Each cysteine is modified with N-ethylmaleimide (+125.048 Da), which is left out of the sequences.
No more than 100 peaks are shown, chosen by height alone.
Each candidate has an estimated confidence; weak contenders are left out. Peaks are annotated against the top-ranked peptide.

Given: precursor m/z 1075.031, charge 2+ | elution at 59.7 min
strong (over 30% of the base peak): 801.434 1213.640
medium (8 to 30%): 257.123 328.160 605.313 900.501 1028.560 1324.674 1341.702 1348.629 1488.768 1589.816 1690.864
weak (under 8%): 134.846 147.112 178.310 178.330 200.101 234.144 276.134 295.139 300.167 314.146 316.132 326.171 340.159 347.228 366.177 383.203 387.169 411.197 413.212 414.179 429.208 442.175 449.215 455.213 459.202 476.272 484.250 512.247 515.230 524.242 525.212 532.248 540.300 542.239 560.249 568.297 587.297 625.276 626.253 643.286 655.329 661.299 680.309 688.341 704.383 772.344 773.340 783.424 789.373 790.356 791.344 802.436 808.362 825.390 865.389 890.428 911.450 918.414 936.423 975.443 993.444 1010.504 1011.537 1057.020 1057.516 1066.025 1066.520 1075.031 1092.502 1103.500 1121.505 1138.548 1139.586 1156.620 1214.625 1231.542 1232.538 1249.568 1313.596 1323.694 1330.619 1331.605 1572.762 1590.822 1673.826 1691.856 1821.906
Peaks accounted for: 147.112 -> y1 +K | 234.144 -> y2 +S | 347.228 -> y3 +L | 476.272 -> y4 +E | 605.313 -> y5 +E | 704.383 -> y6 +V | 801.434 -> y7 +P | 900.501 -> y8 +V | 1028.560 -> y9 +Q | 1156.620 -> y10 +Q | 1213.640 -> y11 +G | 1341.702 -> y12 +Q | 1488.768 -> y13 +F | 1589.816 -> y14 +T | 1690.864 -> y15 +T | 1821.906 -> y16 +M | 911.450 -> y16^2+ | 257.123 -> b3 +AGQ | 328.160 -> b4 +A | 459.202 -> b5 +M | 560.249 -> b6 +T | 661.299 -> b7 +T | 808.362 -> b8 +F | 936.423 -> b9 +Q | 993.444 -> b10 +G | 1121.505 -> b11 +Q | 1249.568 -> b12 +Q | 1348.629 -> b13 +V | 587.297 -> y5-H2O | 783.424 -> y7-H2O | 1011.537 -> y9-NH3 | 1139.586 -> y10-NH3 | 1323.694 -> y12-H2O | 1324.674 -> y12-NH3 | 442.175 -> b5-NH3 | 542.239 -> b6-H2O | 643.286 -> b7-H2O | 790.356 -> b8-H2O | 791.344 -> b8-NH3 | 918.414 -> b9-H2O | 975.443 -> b10-H2O | 1103.500 -> b11-H2O | 1231.542 -> b12-H2O | 1232.538 -> b12-NH3 | 1330.619 -> b13-H2O | 1331.605 -> b13-NH3 | 300.167 -> a4 | 1066.025 -> precursor-H2O^2+ | 1075.031 -> precursor^2+ | 200.101 -> QA internal | 276.134 -> FQ internal | 314.146 -> QGQ internal | 326.171 -> PVE internal | 413.212 -> GQQV internal | 455.213 -> PVEE internal | 568.297 -> PVEEL internal | 655.329 -> PVEELS internal | 802.436 -> y7 13C | 1066.520 -> precursor-H2O^2+ 13C | 1590.822 -> y14 13C | 1691.856 -> y15 13C
Putative IDs:
#1 AGQAMTTFQGQQVPVEELSK (prob. 0.99)
Modifications: none; Formula: C92H149N25O32S; Monoisotopic mass: 2148.0521 Da; Backbone bonds with an ion: 17 of 19; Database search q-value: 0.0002; Observed mass: 2148.047 Da; Order not shown by the fragments: A1-Q3

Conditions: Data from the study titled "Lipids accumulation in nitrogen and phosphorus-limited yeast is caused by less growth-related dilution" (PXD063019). The study covers Yarrowia lipolytica and Rhodotorula toruloides. Sample conditions: strain: IFO0880; material: cells; method: label-free data-dependent acquisition, Orbitrap Fusion Lumos. The protein sample was treated with trypsin for digestion. Fragmentation method: HCD.